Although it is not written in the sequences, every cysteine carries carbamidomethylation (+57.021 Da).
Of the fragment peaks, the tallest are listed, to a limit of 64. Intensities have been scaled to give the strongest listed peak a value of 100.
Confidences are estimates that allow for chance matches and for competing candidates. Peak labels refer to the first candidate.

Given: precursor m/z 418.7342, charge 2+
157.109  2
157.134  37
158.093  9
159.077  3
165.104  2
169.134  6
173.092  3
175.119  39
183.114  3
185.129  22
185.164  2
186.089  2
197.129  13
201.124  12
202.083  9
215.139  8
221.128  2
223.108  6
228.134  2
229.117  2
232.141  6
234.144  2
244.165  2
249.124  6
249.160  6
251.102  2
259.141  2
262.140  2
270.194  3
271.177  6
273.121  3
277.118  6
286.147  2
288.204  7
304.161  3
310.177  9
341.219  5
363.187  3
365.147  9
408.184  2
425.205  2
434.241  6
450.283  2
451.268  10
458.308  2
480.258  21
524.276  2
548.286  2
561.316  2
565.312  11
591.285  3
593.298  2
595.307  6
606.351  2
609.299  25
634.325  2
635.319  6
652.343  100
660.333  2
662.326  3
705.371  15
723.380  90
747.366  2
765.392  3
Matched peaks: 175.119 -> y1 +R, 288.204 -> y2 +L, 451.268 -> y3 +Y, 565.312 -> y4 +N, 652.343 -> y5 +S, 723.380 -> y6 +A, 185.129 -> b2 +IA, 157.109 -> y1-H2O, 158.093 -> y1-NH3, 270.194 -> y2-H2O, 271.177 -> y2-NH3, 434.241 -> y3-NH3, 548.286 -> y4-NH3, 635.319 -> y5-NH3, 705.371 -> y6-H2O, 157.134 -> a2, 244.165 -> a3, 159.077 -> AS internal, 202.083 -> SN internal, 273.121 -> ASN internal, 365.147 -> SNY internal
Interpretation: IASNYLR - 99%
Modified residues: none; Theoretical neutral mass: 835.4552 Da; Precursor mass error: -1.6 ppm; Residues the ladder does not order: none

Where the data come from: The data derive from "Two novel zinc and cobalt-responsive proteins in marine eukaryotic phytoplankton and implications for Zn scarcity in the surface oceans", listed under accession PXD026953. The sample: organism: Thalassiosira pseudonana; strain: CCMP1335; material: whole cells; treatment: cobalt added (no zinc); time: log phase; medium: EDTA-buffered trace metal seawater medium. The digesting enzyme was trypsin. Instrument for these spectra: Q Exactive.